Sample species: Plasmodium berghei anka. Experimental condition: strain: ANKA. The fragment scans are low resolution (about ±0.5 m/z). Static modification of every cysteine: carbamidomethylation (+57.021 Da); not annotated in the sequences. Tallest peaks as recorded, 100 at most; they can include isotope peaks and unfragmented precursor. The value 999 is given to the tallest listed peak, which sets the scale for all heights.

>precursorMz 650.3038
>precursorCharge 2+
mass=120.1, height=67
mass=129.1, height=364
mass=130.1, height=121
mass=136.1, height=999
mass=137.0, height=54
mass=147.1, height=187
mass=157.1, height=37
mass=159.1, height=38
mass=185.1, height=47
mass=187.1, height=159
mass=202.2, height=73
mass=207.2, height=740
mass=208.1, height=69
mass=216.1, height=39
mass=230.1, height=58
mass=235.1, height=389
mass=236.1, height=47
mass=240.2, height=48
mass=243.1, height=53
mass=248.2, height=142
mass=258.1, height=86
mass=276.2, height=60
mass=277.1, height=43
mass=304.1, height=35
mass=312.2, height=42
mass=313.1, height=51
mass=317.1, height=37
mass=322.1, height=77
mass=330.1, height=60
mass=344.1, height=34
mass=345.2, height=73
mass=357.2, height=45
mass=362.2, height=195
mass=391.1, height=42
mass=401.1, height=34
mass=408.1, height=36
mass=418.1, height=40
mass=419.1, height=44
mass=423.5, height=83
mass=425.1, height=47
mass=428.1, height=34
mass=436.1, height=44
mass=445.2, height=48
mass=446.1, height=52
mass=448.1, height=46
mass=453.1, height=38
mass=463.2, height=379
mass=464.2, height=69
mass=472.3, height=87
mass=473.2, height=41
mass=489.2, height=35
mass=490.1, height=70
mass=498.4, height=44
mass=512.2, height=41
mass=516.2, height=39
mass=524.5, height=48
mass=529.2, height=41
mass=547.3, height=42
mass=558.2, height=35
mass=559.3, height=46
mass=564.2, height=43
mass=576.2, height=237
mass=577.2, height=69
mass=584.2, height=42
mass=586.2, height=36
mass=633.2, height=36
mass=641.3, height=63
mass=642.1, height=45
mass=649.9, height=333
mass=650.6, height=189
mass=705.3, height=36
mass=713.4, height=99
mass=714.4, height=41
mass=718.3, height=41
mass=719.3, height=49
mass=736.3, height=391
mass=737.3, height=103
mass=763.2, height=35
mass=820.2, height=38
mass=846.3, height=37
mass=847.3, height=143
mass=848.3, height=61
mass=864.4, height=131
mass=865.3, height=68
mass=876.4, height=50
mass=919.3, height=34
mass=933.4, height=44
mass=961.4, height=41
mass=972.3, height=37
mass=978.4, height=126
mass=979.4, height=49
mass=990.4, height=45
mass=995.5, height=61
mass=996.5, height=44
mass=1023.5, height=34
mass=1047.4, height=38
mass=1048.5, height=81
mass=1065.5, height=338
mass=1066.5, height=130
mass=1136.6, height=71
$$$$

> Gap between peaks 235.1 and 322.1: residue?
The gap comes to 87.0. The residue that fits is serine (S), residue mass 87.0.

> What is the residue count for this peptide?
The peptide has 11 residues.

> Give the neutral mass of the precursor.
Multiplying (m/z − 1.00728) by 2 gives a neutral mass of 1298.593 Da.

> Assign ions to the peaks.
147.1 [y1+ +K]; 248.2 [y2+ +T]; 362.2 [y3+ +N]; 463.2 [y4+ +T]; 576.2 [y5+ +L]; 736.3 [y6+ +C]; 864.4 [y7+ +Q]; 978.4 [y8+ +N]; 1065.5 [y9+ +S]; 1136.6 [y10+ +A]; 235.1 [b2+ +YA]; 322.1 [b3+ +S]; 436.1 [b4+ +N]; 564.2 [b5+ +Q]; 129.1 [y1-H2O+]; 230.1 [y2-H2O+]; 344.1 [y3-H2O+]; 345.2 [y3-NH3+]; 445.2 [y4-H2O+]; 558.2 [y5-H2O+]; 559.3 [y5-NH3+]; 718.3 [y6-H2O+]; 719.3 [y6-NH3+]; 847.3 [y7-NH3+]; 961.4 [y8-NH3+]; 1048.5 [y9-NH3+]; 304.1 [b3-H2O+]; 418.1 [b4-H2O+]; 419.1 [b4-NH3+]; 820.2 [b7-NH3+]; 207.2 [a2+]; 408.1 [a4+]; 464.2 [y4+ iso1]; 577.2 [y5+ iso1]; 737.3 [y6+ iso1]; 848.3 [y7-NH3+ iso1]; 865.3 [y7+ iso1]; 979.4 [y8+ iso1]; 1066.5 [y9+ iso1]

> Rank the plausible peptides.
1. YASNQCLTNTK [almost certain, 99%]

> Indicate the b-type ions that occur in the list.
b2, b3, b4 and b5.

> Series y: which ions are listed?
y1, y2, y3, y4, y5, y6, y7, y8, y9 and y10.

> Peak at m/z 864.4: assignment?
m/z 864.4 corresponds to y7+, i.e. the last 7 residues (QCLTNTK), charge 1+.